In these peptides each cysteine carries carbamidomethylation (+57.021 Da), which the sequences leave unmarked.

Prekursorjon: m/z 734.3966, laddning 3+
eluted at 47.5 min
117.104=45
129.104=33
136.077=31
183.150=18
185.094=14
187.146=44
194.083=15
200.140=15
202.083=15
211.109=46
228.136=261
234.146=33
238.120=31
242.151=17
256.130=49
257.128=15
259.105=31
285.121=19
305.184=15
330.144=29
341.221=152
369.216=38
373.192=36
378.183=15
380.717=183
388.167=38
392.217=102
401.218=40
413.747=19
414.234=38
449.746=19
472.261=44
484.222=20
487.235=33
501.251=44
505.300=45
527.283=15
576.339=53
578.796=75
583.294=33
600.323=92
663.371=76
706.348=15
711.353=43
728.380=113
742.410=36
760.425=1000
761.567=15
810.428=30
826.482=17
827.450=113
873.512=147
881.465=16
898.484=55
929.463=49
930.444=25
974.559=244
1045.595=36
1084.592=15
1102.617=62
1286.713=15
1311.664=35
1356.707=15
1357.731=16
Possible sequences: {"VQLMQQVASNGATLPSALSASK": "confident, 99%"}
Modifications: none; Formula: C93H161N27O32S; Theoretical neutral mass: 2200.1522 Da; Share of listed intensity explained: 85%; Cleavages seen: 18 of 21; Source protein: BAR/IMD domain-containing adapter protein 2 (BAIAP2, Q9UQB8); Taxon: Homo sapiens; Precursor neutral mass: 2200.168 Da; Order not fixed by the main ion series: V1-Q2, S9-N10, S21-K22
Peak annotations:
129.104 → y1-H2O
185.094 → PS internal
200.140 → a2
202.083 → SN internal
211.109 → b2-NH3
228.136 → b2
234.146 → y2
238.120 → PSA-H2O internal
242.151 → QL internal
256.130 → PSA internal
257.128 → QQ internal
259.105 → SNG internal
305.184 → y3
330.144 → ASNG internal
341.221 → b3
369.216 → LPSA internal
373.192 → QLM internal
380.717 → y8++
388.167 → MQQ internal
392.217 → y4
472.261 → b4
487.235 → MQQV internal
501.251 → QLMQ internal
505.300 → y5
527.283 → PSALSA internal
576.339 → y6
583.294 → b5-NH3
600.323 → b5
663.371 → y7
711.353 → b6-NH3
728.380 → b6
742.410 → y8-H2O
760.425 → y8
810.428 → b7-NH3
827.450 → b7
873.512 → y9
881.465 → b8-NH3
898.484 → b8
974.559 → y10
1045.595 → y11
1102.617 → y12

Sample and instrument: The analysed material came from Homo sapiens. MS/MS fragmentation: HCD.